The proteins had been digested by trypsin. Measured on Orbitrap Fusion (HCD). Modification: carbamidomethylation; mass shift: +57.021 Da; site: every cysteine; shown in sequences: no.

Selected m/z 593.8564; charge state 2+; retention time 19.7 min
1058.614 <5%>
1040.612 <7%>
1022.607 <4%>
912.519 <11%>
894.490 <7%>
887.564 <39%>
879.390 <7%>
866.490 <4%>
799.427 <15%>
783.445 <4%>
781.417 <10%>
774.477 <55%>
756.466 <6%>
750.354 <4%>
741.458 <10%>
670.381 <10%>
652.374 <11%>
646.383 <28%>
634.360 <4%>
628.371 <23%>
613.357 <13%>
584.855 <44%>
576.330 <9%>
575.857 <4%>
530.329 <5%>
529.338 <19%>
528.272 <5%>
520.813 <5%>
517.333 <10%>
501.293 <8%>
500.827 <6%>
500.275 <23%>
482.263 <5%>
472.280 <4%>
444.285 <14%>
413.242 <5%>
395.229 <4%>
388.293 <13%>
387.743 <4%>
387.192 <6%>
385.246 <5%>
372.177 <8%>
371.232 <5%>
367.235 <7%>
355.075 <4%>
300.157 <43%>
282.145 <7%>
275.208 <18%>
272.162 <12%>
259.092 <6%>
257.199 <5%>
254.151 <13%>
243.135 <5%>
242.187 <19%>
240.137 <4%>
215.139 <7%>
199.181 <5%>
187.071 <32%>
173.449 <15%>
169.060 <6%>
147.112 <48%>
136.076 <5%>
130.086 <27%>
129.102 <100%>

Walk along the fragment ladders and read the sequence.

The precursor has m/z 593.8564 and charge 2+, which gives a neutral mass of 1185.698 Da.

y ions read from the C-terminal end; the starting point is water plus a proton (19.018):
y1 147.112: +128.094 = K
y2 275.208: +128.096 = K
y3 388.293: +113.085 = L/I
y4 517.333: +129.040 = E
y5 646.383: +129.050 = E
y6 774.477: +128.094 = K
y7 887.564: +113.087 = L/I
Last y ion to MH+: 299.14 = residues not identified by this step

Reading from the N-terminal end, the b series starts at a proton (1.007):
b 187.071: +186.064 = maybe W, or A + D, or E + G; order not shown
b 300.157: +113.086 = L/I
b 413.242: +113.085 = L/I
b 670.381: +257.139 = maybe E + K, or R + T; order not shown
b 799.427: +129.046 = E
b 912.519: +113.092 = L/I
b 1040.612: +128.093 = K
Remainder from the last b ion to MH+ minus water: 128.08 = K

Putting the steps together: <gap 186.064>LLKEELKK. This is not a full sequence. Mass does not tell L from I, so L stands for either.

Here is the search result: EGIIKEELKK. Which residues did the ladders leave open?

186.064 = EG (calculated 186.064)
Peptide mass: 1185.697 Da (calculated).

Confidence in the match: confident
Peak identities: 147.112 y(1) +K; 275.208 y(2) +K; 388.293 y(3) +L; 517.333 y(4) +E; 646.383 y(5) +E; 774.477 y(6) +K; 387.743 y(6)++; 887.564 y(7) +I; 444.285 y(7)++; 500.827 y(8)++ +I; 529.338 y(9)++ +G; 187.071 b(2) +EG; 300.157 b(3) +I; 413.242 b(4) +I; 670.381 b(6) +KE; 799.427 b(7) +E; 912.519 b(8) +L; 1040.612 b(9) +K; 520.813 b(9)++; 129.102 y(1)-H2O; 130.086 y(1)-NH3; 257.199 y(2)-H2O; 628.371 y(5)-H2O; 756.466 y(6)-H2O; 169.060 b(2)-H2O; 282.145 b(3)-H2O; 395.229 b(4)-H2O; 652.374 b(6)-H2O; 781.417 b(7)-H2O; 894.490 b(8)-H2O; 1022.607 b(9)-H2O; 272.162 a(3); 385.246 a(4); 584.855 p-H2O++; 215.139 int EL-CO; 242.187 int IK; 243.135 int EL; 259.092 int EE; 371.232 int IKE; 372.177 int EEL; 387.192 int KEE; 500.275 int IKEE